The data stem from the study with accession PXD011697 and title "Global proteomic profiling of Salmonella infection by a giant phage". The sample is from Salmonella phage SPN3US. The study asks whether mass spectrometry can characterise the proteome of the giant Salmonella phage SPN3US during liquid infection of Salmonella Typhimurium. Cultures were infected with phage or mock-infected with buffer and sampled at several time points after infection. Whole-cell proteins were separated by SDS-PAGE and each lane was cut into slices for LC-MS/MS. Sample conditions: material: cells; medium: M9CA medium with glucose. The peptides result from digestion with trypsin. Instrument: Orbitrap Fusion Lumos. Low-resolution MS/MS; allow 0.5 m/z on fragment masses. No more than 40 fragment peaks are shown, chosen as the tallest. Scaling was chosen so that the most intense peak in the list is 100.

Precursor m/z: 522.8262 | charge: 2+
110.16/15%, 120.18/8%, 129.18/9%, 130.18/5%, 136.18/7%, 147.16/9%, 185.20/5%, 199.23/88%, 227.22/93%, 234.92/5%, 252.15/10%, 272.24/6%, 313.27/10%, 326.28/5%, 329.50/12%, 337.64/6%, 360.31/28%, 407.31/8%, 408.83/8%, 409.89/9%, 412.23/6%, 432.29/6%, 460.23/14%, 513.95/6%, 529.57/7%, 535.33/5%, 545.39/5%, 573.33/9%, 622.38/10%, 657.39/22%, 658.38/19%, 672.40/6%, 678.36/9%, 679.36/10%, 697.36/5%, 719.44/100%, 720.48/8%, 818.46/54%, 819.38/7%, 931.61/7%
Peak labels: 147.16 is y1; 407.31 is y3; 535.33 is y4; 622.38 is y5; 719.44 is y6; 360.31 is y6(2+); 818.46 is y7; 409.89 is y7(2+); 931.61 is y8; 227.22 is b2; 326.28 is b3; 129.18 is y1-H2O; 199.23 is a2; 513.95 is prec-H2O(2+); 120.18 is immonium F; 720.48 is y6 iso1; 819.38 is y7 iso1
Rank 1: IIVPSQFLK
Probability: 0.99
Molecular formula: C51H85N11O12
Precursor mass error: -0.1 ppm
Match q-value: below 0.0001
Precursor neutral mass: 1043.638 Da
Order not fixed by the main ion series: F7-L8